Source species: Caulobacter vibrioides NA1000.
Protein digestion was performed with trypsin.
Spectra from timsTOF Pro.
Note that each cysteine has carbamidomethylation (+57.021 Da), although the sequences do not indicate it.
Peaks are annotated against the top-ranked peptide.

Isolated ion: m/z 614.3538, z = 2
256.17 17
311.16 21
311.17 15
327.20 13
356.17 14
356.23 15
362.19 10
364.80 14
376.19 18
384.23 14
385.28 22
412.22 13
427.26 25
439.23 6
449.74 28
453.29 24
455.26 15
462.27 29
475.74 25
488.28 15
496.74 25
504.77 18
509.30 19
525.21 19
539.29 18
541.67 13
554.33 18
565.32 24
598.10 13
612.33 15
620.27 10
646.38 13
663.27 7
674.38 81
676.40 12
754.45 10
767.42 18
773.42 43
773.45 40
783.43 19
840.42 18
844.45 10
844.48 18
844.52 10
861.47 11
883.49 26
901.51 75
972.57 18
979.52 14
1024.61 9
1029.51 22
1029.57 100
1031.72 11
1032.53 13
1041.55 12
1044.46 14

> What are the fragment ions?
674.38,y6
773.45,y7
844.48,y8
901.51,y9
972.57,y10
1029.57,y11
256.17,b3
327.20,b4
384.23,b5
455.26,b6
554.33,b7
754.45,b9
883.49,y9-H2O
427.26,a6

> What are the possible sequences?
VVGAGAVTVLDAR (almost certain)

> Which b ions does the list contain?
b3, b4, b5, b6, b7 and b9.

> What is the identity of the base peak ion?
m/z 1029.57 is identified as y11, representing the last 11 residues (GAGAVTVLDAR), charge 1+.